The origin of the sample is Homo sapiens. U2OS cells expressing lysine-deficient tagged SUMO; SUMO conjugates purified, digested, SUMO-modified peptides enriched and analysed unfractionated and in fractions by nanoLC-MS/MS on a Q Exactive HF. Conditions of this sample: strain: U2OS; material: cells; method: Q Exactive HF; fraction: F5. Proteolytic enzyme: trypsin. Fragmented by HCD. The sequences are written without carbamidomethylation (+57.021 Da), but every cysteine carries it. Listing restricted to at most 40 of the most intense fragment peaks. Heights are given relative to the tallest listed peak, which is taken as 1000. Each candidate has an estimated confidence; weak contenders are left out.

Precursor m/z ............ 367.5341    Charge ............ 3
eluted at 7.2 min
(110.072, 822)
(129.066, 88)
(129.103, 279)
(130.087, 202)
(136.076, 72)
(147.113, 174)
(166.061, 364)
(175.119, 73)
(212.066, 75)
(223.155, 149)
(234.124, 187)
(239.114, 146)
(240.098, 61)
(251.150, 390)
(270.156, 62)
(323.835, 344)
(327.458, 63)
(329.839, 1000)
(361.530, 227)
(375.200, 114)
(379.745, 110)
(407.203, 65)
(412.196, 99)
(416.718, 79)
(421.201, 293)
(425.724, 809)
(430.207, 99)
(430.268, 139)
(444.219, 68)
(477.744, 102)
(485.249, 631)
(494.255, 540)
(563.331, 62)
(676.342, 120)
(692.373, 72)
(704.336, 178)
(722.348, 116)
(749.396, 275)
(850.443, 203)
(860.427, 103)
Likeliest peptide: IHTGERPYK - likely; or IHTGQ[+0.9840]RPYK - unlikely
Different peptides fit this precursor.
Measured neutral mass: 1099.580 Da
Assigned peaks under the best match:
147.113 → y1 +K
563.331 → y4 +RPY
692.373 → y5 +E
749.396 → y6 +G
375.200 → y6++
850.443 → y7 +T
425.724 → y7++
494.255 → y8++ +H
329.839 → y8+++
251.150 → b2 +IH
477.744 → b8++
129.103 → y1-H2O
130.087 → y1-NH3
416.718 → y7-H2O++
485.249 → y8-H2O++
223.155 → a2
361.530 → precursor-H2O+++
239.114 → int HT
444.219 → int TGER
110.072 → imm(H)
136.076 → imm(Y)